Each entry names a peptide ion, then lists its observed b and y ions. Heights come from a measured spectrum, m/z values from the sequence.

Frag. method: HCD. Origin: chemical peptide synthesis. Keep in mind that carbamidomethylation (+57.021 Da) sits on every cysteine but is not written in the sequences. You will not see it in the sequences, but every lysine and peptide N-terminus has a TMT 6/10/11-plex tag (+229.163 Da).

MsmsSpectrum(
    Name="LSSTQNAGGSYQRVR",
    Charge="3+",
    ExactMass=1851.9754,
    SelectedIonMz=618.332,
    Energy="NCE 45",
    mz_values=[175.119,215.648,274.187,279.677,343.254,361.209,404.725,430.288,433.236,461.746,497.265,517.318,554.286,558.347,618.366,668.839,712.354,746.425,755.871,808.442,839.939,860.468,865.464,922.485,931.505,988.526,993.522,1107.565,1235.624],
    intensity_values=[100,2,23,2,67,4,6,81,2,9,5,98,4,3,72,2,2,44,6,4,3,16,6,15,3,4,8,5,2],
    annotation=["y1","y3++","y2","y4++","b1","y5++","y6++","y3","y7++","y8++","y9++","b3","y10++","y4","b4","y12++","y13++","b5","y14++","y6","b14++","b6","y7","y8","b7","b8","y9","y10","y11"]
)

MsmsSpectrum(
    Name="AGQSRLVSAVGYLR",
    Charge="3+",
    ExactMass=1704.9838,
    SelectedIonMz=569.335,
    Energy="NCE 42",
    mz_values=[175.119,288.203,301.207,358.229,365.214,421.756,451.266,471.290,486.287,508.288,514.806,550.325,567.343,573.319,599.859,607.356,610.859,628.370,678.393,703.399,709.901,765.425,766.443,864.494,977.578,1099.642,1255.732],
    intensity_values=[100,9,13,14,14,2,7,5,24,16,12,29,2,11,14,10,3,47,13,5,10,36,15,16,13,3,4],
    annotation=["y1","y2","b1","b2","b5++","b6++","y3","b7++","b3","y4","b8++","b9++","y10++","b4","b10++","y5","y11++","b11++","y6","y13++","b12++","y7","b13++","y8","y9","b9","b11"]
)

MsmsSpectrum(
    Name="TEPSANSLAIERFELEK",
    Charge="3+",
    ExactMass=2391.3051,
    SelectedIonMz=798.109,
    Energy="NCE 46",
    mz_values=[331.218,376.276,460.260,505.318,557.313,618.402,644.345,715.382,747.445,829.425,894.513,916.457,1029.541,1100.578],
    intensity_values=[82,79,100,34,6,26,34,33,11,26,15,27,10,8],
    annotation=["b1","y1","b2","y2","b3","y3","b4","b5","y4","b6","y5","b7","b8","b9"]
)

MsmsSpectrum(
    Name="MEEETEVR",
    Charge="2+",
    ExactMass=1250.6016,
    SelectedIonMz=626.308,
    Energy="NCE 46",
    mz_values=[175.119,274.187,361.211,403.230,490.253,504.278,619.296,633.320,748.339,762.363,849.386,891.405,978.429],
    intensity_values=[100,95,29,4,37,19,51,11,49,10,21,7,10],
    annotation=["y1","y2","b1","y3","b2","y4","b3","y5","b4","y6","b5","y7","b6"]
)

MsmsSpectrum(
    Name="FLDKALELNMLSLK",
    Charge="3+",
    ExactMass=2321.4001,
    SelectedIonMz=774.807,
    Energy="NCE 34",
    mz_values=[376.276,377.239,481.807,489.360,490.323,517.326,573.868,576.392,605.350,638.389,689.476,694.931,751.953,817.473,820.516,859.536,874.015,917.050,917.531,934.559,973.592,974.073,1047.643,1146.729,1176.686,1275.771,1289.770],
    intensity_values=[40,10,11,23,5,21,34,68,35,82,41,48,100,60,19,33,32,6,17,19,9,9,20,1,5,2,2],
    annotation=["y1","b1","b4++","y2","b2","b5++","b6++","y3","b3","b7++","y4","b8++","b9++","b10++","y5","y11++","b11++","y12++","b12++","y6","y13++","b13++","y7","b6","y8","b7","y9"]
)

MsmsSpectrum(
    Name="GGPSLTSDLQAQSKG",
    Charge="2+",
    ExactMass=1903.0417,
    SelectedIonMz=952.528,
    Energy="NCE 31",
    mz_values=[287.192,344.213,433.297,441.266,520.329,528.298,641.382,648.388,719.425,742.430,780.925,809.436,829.462,847.484,915.012,944.489,960.568,1057.573,1075.594,1162.627,1185.631,1256.668,1263.674,1376.758,1384.727,1471.759,1560.843,1617.865],
    intensity_values=[17,25,21,3,44,17,29,26,33,21,2,2,10,24,50,100,62,14,10,16,17,11,22,4,11,4,5,3],
    annotation=["b1","b2","y2","b3","y3","b4","b5","y4","y5","b6","y13++","y14++","b7","y6","b14++","b8","y7","b9","y8","y9","b10","b11","y10","y11","b12","b13","y13","y14"]
)

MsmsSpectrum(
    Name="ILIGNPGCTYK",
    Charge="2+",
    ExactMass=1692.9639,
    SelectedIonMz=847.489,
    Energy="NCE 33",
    mz_values=[343.254,376.276,456.338,477.749,539.339,569.422,626.444,640.387,676.366,740.487,800.417,837.540,857.439,894.561,954.492,1054.592,1068.535,1125.556,1155.639,1238.640,1318.703,1351.724],
    intensity_values=[65,27,79,6,15,47,24,15,2,51,11,1,10,4,100,4,13,62,4,27,4,28],
    annotation=["b1","y1","b2","y6++","y2","b3","b4","y3","y10++","b5","y4","b6","y5","b7","y6","b8","y7","y8","b9","y9","b10","y10"]
)

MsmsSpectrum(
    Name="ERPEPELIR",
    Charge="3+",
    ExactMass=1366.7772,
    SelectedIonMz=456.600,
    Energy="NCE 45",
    mz_values=[175.119,258.161,288.203,306.687,314.195,359.213,371.208,401.287,419.735,484.256,505.293,515.314,530.330,540.798,612.367,627.382,741.409,756.425,853.478,967.505],
    intensity_values=[100,13,12,5,3,29,37,29,14,46,2,4,17,2,2,53,3,4,15,8],
    annotation=["y1","b2++","y2","b3++","y5++","b1","b4++","y3","b5++","b6++","y8++","b2","y4","b7++","b3","y5","b4","y6","y7","b6"]
)

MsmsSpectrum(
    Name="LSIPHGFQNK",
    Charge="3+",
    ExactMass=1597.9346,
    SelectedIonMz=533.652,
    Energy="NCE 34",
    mz_values=[309.692,343.254,376.276,389.245,417.755,430.286,480.267,490.319,491.290,528.793,543.370,555.319,612.340,618.377,628.851,640.423,765.446,777.482,822.467,834.503,959.526,1056.579],
    intensity_values=[3,3,14,40,59,15,5,32,12,13,100,11,2,29,1,7,16,9,45,2,5,2],
    annotation=["y3++","b1","y1","b5++","b6++","b2","y6++","y2","b7++","y7++","b3","b8++","b9++","y3","y9++","b4","y4","b5","y5","b6","y6","y7"]
)